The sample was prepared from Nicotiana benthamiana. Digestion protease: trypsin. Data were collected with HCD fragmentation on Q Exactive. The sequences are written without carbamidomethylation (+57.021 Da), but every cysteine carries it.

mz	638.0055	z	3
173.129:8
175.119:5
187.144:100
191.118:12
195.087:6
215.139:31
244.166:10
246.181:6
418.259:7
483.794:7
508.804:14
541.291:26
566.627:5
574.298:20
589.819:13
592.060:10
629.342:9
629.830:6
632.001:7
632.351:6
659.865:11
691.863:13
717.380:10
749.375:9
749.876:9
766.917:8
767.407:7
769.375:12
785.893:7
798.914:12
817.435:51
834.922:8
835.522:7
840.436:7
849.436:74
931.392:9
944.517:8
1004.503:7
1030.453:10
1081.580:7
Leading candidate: TLTVDM[Oxidation]RDEPGARPIPK, probability 90%
Modified residues: oxidation on M6
Elemental formula: C81H138N24O27S
Precursor error: +3.3 ppm
Share of listed intensity explained: 66%
Bond coverage: 6 of 16
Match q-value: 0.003
Fragment annotation: a2 187.144, b2 215.139, y2 244.166, y8 2+ 418.259, y15 3+ 566.627, p-H2O 3+ 632.001, y12-CH4SO 2+ 659.865, y12 2+ 691.863, y13-CH4SO 2+ 717.380, y13 2+ 749.375, y13 2+ 13C 749.876, y14-CH4SO 2+ 766.917, b14-H2O 2+ 769.375, y14 2+ 798.914, y15-CH4SO 2+ 817.435, b15 2+ 834.922, y8 835.522, y15-H2O 2+ 840.436, y15 2+ 849.436